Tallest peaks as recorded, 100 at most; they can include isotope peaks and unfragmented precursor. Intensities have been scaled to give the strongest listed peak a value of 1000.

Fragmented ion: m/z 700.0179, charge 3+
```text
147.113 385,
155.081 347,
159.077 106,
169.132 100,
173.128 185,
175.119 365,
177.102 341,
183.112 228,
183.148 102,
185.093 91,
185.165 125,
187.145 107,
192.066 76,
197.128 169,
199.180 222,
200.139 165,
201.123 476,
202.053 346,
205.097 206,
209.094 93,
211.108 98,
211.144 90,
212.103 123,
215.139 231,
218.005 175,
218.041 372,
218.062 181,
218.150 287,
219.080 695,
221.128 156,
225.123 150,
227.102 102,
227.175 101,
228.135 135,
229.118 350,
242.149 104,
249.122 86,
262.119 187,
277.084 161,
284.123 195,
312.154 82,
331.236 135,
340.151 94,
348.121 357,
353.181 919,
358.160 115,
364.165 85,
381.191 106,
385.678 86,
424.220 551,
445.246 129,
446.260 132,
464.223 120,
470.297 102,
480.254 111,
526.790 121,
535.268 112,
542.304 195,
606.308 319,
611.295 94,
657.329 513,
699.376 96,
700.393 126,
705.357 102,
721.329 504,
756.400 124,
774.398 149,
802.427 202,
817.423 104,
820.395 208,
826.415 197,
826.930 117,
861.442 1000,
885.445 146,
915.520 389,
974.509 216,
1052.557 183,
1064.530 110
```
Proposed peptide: AM(ox)EVEIEDLHLQIDDIAK (near certain)
Modified residues: oxidation on M2 | Molecular formula: C90H148N22O33S | Precursor mass error: +0.9 ppm | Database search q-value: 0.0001 | Protein match: Unconventional myosin-XVIIIa (MYO18A, Q92614) | Residues: 1708-1725 | Observed mass: 2097.032 Da
Peak annotations: 147.113 y1; 218.150 y2; 331.236 y3; 446.260 y4; 802.427 y7; 915.520 y8; 1052.557 y9; 526.790 y9++; 705.357 y12++; 826.415 y14++; 219.080 b2; 348.121 b3; 200.139 y2-H2O; 201.123 y2-NH3; 817.423 y14-H2O++; 155.081 b2-CH4SO; 284.123 b3-CH4SO; 340.151 int. EVE-H2O; 358.160 int. EVE

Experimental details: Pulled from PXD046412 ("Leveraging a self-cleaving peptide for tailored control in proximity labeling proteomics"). The sample is from Homo sapiens. Sample conditions: material: cells; extract: streptavidin pull-down of biotinylated proteins. Proteins were subjected to digestion with trypsin. What were the spectra measured on? Q Exactive HF. Fragments with a clear isotope pattern were recalculated as singly charged ions.